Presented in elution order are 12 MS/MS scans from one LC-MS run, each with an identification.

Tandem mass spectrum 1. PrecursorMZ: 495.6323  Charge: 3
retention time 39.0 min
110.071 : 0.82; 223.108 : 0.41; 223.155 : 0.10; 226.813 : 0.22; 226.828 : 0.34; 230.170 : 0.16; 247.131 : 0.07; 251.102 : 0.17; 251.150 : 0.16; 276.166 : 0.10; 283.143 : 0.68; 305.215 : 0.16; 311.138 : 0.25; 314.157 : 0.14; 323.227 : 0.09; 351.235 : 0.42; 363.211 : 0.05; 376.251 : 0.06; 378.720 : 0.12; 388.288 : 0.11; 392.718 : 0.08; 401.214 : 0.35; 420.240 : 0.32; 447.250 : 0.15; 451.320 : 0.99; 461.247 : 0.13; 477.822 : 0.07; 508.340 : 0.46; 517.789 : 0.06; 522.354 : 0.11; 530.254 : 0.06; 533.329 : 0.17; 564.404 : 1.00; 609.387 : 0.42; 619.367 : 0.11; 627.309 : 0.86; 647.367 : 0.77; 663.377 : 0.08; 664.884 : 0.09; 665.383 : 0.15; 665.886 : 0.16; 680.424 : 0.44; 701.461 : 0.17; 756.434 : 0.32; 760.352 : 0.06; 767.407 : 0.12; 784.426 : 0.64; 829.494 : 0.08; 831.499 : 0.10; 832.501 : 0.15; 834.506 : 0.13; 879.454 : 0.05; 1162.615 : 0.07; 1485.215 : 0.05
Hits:
#1 [TMTpro]-DLNHHLK[TMTpro] (0.99)
Peaks accounted for:
H immonium 110.07
internal HL-CO 223.16
internal HL 251.15
tag ion 305.22
y3++ 351.24
b4++ 392.72
b1 420.24
y1 451.32
b5++ 461.25
b6++ 517.79
b2 533.33
y2 564.40
a3 619.37
b3 647.37
y3 701.46
a4 756.43
b4-NH3 767.41
b4 784.43

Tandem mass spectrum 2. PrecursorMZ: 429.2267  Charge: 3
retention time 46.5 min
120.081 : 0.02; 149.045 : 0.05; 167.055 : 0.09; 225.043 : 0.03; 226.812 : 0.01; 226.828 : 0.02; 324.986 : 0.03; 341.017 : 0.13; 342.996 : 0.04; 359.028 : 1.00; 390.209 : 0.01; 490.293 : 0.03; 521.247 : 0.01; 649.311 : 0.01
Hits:
#1 [TMTpro]-ANFGAMQSR (0.90)
Peaks accounted for:
F immonium 120.08
y3 390.21
b2 490.29
y4 521.25
y6 649.31

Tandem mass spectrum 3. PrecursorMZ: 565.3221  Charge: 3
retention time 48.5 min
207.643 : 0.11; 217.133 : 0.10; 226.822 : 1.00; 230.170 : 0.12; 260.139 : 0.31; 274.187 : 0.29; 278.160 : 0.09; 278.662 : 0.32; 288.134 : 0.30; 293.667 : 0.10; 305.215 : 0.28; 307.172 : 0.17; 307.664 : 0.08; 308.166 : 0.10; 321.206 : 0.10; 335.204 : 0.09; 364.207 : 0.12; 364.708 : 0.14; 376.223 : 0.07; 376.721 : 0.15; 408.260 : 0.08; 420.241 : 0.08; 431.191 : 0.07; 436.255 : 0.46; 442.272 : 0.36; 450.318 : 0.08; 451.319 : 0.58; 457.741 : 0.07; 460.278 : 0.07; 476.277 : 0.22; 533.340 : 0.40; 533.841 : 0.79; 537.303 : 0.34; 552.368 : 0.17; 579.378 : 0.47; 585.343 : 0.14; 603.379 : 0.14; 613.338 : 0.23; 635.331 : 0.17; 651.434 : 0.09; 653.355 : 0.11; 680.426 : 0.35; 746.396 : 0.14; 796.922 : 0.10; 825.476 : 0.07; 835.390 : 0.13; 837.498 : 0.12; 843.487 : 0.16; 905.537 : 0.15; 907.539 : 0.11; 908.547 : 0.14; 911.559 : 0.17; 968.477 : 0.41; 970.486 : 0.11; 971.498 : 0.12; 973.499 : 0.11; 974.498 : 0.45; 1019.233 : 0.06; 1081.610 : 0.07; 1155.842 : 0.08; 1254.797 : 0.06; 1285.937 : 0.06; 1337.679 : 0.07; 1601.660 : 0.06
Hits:
#1 [TMTpro]-GNHPFGEVTK[TMTpro] (0.90)
Peaks accounted for:
tag ion 305.22
b3++ 307.17
y1 451.32
b6++ 457.74
b2 476.28
y2 552.37
a3 585.34
b3 613.34
y3 651.43
y5 837.50
y7 1081.61

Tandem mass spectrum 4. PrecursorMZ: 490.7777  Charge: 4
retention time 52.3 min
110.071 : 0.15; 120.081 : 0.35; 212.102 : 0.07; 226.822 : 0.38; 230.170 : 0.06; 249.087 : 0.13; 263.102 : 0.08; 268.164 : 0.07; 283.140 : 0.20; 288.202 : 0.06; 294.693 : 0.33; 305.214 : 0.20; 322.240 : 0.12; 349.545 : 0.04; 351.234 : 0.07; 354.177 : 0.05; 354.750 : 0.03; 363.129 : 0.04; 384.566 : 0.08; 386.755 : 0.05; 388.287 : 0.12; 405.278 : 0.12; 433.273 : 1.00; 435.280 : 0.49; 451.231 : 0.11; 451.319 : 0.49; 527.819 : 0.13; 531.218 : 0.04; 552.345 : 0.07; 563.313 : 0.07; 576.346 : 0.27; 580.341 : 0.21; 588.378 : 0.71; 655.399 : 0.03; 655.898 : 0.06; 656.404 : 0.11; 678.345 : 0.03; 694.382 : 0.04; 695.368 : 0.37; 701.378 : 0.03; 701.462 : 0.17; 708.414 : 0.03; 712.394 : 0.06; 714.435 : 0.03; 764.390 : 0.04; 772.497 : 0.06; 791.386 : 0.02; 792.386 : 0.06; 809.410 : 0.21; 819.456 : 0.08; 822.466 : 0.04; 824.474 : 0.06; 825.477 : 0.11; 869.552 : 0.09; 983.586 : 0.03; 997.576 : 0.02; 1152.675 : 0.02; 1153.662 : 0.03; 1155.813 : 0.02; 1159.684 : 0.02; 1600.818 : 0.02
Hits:
#1 [TMTpro]-QFDNPANPAIHK[TMTpro] (0.99)
Peaks accounted for:
H immonium 110.07
F immonium 120.08
internal NP 212.10
internal FD 263.10
internal NPA 283.14
y2++ 294.69
tag ion 305.21
y3++ 351.23
internal ANPA 354.18
y8+++ 384.57
y4++ 386.76
a1 405.28
b1 433.27
y5++ 435.28
internal PANPA 451.23
y1 451.32
y7++ 527.82
a2 552.35
b2-NH3 563.31
y8++ 576.35
b2 580.34
y2 588.38
b3-NH3 678.35
b3 695.37
y3 701.46
y4 772.50
b4-NH3 792.39
b4 809.41
y5 869.55
y6 983.59

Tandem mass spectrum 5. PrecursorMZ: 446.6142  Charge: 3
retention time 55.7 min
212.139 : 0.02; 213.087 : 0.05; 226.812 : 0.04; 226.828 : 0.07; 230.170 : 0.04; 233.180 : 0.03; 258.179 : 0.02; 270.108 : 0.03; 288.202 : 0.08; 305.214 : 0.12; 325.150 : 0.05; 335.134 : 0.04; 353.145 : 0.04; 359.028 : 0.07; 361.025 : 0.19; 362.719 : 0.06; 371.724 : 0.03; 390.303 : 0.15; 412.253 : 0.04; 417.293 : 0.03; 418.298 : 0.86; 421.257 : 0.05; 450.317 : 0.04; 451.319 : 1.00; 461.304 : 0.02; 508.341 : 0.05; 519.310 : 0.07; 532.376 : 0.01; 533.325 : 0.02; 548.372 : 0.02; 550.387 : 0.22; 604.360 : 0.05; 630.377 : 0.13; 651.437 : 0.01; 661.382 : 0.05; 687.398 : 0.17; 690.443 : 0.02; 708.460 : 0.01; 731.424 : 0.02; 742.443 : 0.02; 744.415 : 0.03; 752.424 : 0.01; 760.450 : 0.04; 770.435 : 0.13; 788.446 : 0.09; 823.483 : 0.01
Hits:
#1 [TMTpro]-LPDGTVK[TMTpro] (0.99)
Peaks accounted for:
internal PD 213.09
internal PDG 270.11
tag ion 305.21
a1 390.30
b1 418.30
y1 451.32
y2-H2O 532.38
y2 550.39
b3 630.38
y3 651.44
b4 687.40
y4-H2O 690.44
y4 708.46
a5 760.45
b5-H2O 770.44
b5 788.45
y5 823.48

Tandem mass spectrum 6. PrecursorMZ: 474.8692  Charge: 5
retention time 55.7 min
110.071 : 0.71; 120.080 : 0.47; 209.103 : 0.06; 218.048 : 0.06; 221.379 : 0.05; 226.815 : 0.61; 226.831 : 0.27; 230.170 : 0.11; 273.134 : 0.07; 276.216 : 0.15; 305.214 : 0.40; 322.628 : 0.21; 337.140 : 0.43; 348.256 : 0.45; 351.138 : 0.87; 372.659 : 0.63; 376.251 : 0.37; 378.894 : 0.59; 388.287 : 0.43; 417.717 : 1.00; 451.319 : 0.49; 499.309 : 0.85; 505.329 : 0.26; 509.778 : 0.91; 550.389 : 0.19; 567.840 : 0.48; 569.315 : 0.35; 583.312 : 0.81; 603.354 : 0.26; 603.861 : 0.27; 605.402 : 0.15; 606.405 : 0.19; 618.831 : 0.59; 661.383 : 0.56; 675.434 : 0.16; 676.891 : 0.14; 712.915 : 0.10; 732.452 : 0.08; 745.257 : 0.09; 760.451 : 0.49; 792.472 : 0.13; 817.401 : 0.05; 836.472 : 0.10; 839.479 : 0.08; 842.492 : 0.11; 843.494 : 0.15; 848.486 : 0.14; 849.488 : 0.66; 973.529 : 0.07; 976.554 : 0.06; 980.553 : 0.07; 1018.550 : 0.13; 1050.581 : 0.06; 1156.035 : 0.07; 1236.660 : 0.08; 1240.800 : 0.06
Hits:
#1 [TMTpro]-REEDLAFAHYNLK[TMTpro]R (0.90)
Peaks accounted for:
H immonium 110.07
F immonium 120.08
internal AH 209.10
tag ion 305.21
y6+++ 378.89
b4++ 417.72
y5++ 499.31
b6++ 509.78
y6++ 567.84
b7++ 583.31
y7++ 603.35
y7++ iso1 603.86
b8++ 618.83
y8++ 676.89
b4-NH3 817.40
b6 1018.55
b8 1236.66

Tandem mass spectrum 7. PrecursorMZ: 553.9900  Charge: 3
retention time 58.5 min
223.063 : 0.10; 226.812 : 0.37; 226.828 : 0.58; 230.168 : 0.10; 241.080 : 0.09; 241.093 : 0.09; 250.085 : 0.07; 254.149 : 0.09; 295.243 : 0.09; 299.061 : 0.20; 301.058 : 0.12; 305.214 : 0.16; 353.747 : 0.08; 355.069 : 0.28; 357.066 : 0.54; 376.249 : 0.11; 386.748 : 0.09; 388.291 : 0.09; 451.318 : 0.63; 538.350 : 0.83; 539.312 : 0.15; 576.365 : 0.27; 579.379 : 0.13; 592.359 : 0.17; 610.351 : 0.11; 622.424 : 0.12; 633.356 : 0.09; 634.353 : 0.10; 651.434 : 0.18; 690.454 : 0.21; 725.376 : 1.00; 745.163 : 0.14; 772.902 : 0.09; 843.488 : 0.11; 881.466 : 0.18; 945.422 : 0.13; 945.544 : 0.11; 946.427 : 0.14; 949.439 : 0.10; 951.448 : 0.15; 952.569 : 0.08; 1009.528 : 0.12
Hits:
#1 [TMTpro]-AYADVGQISK[TMTpro] (0.99)
Peaks accounted for:
tag ion 305.21
b1 376.25
y1 451.32
y2 538.35
b2 539.31
b3 610.35
y3 651.43
b4 725.38
b6 881.47
b7 1009.53

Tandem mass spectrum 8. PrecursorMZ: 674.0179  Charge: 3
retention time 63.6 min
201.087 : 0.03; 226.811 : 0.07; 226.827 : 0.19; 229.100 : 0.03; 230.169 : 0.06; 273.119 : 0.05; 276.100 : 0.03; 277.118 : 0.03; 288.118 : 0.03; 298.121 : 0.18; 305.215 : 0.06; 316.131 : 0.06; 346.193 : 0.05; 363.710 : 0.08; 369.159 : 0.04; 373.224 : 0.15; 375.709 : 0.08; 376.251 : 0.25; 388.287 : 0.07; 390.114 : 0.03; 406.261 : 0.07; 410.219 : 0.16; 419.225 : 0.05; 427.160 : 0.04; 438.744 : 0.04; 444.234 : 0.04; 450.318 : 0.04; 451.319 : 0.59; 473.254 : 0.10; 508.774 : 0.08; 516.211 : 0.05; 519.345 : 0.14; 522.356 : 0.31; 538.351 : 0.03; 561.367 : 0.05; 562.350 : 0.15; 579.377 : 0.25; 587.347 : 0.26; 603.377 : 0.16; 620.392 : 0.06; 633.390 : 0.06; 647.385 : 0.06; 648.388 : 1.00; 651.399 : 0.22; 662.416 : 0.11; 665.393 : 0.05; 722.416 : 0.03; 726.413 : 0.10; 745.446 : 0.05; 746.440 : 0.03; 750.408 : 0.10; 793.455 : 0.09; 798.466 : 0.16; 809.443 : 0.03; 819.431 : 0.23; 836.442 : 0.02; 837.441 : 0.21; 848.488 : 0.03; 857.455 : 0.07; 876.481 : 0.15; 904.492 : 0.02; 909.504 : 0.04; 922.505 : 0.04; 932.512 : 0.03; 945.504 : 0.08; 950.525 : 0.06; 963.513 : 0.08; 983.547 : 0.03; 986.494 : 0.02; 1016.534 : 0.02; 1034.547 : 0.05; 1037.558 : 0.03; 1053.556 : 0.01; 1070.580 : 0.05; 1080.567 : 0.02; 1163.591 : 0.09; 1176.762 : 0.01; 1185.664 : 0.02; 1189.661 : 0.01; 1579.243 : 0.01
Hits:
#1 [TMTpro]-TLEPMSAEMM[Oxidation]QK[TMTpro] (0.99)
Peaks accounted for:
internal SAE 288.12
internal PMS-H2O 298.12
tag ion 305.22
internal PMS 316.13
y3++ 363.71
b1 406.26
y1 451.32
internal PMSAE 516.21
b2 519.35
y2-H2O 561.37
y2-NH3 562.35
y2 579.38
a3 620.39
b3 648.39
y3-CH4SO 662.42
y3 726.41
b4 745.45
y4-CH4SO 793.46
a5 848.49
y4 857.46
b5 876.48
b6-H2O 945.50
b6 963.51
y5 986.49
b7-H2O 1016.53
b7 1034.55
y7-CH4SO 1080.57
b8 1163.59
Apparently also in the isolation window: [TMTpro]-APNYSISGQFEAK[TMTpro] (3+), giving y2 522.36, b3 587.35, y3 651.40, b4 750.41, y4 798.47, b5 837.44, b6 950.53, y6 983.55, b7 1037.56, y7 1070.58

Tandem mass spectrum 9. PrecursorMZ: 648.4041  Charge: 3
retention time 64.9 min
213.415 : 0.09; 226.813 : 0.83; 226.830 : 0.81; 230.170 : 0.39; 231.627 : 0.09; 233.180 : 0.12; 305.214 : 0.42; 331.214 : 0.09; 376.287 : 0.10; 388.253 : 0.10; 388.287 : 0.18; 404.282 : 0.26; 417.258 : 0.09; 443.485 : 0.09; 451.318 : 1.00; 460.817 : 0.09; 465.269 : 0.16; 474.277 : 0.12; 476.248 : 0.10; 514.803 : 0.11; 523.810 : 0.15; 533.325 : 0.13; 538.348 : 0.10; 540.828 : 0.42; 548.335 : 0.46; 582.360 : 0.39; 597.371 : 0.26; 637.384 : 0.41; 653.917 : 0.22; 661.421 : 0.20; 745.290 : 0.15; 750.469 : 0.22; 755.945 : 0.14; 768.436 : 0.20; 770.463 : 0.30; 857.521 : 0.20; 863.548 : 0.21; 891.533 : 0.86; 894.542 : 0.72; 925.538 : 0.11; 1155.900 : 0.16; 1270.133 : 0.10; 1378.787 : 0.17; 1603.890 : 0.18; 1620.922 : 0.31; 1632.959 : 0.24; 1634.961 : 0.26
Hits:
#1 [TMTpro]-VEK[TMTpro]DLLGEK[TMTpro] (0.99)
Peaks accounted for:
tag ion 305.21
a1 376.29
b1 404.28
y1 451.32
b2 533.33
b4++ 540.83
b5++ 597.37
y3 637.38
b6++ 653.92
internal K[TMTpro]DL 661.42
y4 750.47
y8++ 770.46
y5 863.55

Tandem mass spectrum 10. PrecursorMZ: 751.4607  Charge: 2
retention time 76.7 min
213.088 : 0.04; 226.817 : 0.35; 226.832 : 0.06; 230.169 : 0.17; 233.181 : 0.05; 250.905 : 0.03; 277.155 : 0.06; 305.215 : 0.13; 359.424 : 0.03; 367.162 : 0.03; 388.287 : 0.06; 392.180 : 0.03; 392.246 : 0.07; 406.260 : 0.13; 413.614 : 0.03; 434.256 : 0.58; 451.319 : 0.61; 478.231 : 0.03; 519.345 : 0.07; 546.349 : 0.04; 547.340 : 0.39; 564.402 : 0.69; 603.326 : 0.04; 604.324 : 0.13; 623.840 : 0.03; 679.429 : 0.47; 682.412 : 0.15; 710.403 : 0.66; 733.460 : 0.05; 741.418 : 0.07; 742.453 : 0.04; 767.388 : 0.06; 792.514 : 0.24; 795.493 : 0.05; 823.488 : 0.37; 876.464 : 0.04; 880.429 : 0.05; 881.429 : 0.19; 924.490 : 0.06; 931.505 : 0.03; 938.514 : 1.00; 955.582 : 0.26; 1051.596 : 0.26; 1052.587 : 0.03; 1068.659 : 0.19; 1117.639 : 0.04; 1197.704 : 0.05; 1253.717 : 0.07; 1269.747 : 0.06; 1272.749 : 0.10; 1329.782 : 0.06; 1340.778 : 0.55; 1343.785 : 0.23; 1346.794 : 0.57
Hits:
#1 [TMTpro]-ELYIDIK[TMTpro] (0.99)
Peaks accounted for:
internal LY 277.16
tag ion 305.22
internal YID 392.18
a1 406.26
b1 434.26
y1 451.32
a2 519.35
b2 547.34
y2 564.40
y3 679.43
a3 682.41
b3 710.40
prec-H2O++ 742.45
y4 792.51
a4 795.49
b4 823.49
b5 938.51
y5 955.58
b6 1051.60
y6 1068.66

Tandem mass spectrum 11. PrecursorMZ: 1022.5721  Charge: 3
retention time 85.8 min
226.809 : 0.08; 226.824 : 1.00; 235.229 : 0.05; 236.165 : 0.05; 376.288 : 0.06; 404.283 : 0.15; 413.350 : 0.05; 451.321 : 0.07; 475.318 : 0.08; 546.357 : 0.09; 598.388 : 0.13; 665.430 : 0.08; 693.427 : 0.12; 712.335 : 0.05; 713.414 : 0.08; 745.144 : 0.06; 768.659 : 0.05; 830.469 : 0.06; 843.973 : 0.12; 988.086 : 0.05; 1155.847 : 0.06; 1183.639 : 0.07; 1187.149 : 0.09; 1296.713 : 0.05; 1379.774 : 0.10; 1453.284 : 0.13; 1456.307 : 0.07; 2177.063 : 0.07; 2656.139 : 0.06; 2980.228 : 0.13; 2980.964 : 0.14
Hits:
#1 [TMTpro]-VAAFPEGDK[TMTpro]YPVVELEDFK[TMTpro] (0.99)
Peaks accounted for:
a1 376.29
b1 404.28
y1 451.32
b2 475.32
b3 546.36
y2 598.39
a4 665.43
b4 693.43
y3 713.41
b10++ 843.97
y15++ 1187.15
y9 1379.77

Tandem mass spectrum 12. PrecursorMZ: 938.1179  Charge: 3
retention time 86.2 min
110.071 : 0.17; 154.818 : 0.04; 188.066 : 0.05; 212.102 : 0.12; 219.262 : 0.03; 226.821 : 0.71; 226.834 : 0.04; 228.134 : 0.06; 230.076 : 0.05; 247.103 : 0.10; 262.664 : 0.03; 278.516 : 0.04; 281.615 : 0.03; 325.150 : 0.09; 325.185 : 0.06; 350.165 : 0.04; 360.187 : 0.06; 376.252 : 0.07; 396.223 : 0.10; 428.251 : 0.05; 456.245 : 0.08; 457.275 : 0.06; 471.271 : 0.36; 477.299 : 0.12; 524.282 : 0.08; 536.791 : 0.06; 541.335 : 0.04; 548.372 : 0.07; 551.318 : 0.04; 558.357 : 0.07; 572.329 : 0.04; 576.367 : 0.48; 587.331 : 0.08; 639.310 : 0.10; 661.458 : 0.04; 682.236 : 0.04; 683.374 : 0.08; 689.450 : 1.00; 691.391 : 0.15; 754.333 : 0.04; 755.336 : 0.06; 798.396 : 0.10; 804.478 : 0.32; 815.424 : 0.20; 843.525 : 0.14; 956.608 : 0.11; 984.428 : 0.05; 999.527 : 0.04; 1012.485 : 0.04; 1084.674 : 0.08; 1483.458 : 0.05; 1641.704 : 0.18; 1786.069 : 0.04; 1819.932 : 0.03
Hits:
#1 [TMTpro]-SVAELHMVPGMNDDFYDLMAPR (0.90)
Peaks accounted for:
H immonium 110.07
b6++ 471.27
b7++ 536.79
y5 587.33
b4 691.39
b5 804.48
y8 1012.49
y14 1641.70
Apparently also in the isolation window: [TMTpro]-ATVLPGLQQDDETPNLPGTSLLNN (3+), giving y2 247.10, y3 360.19, b2 477.30, b3 576.37, b4 689.45, y8 815.42, b6 843.53, b7 956.61

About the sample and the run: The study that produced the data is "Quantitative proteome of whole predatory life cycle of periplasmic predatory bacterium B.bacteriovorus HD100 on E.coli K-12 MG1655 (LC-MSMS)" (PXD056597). Sample origin: Bdellovibrio bacteriovorus HD100. Sample details: strain: HD100 and K-12 MG1655; material: cell pellet; genotype: wild type; medium: Ca/HEPES buffer. The proteins underwent trypsin digestion. Note that the instrument was Orbitrap Fusion Lumos.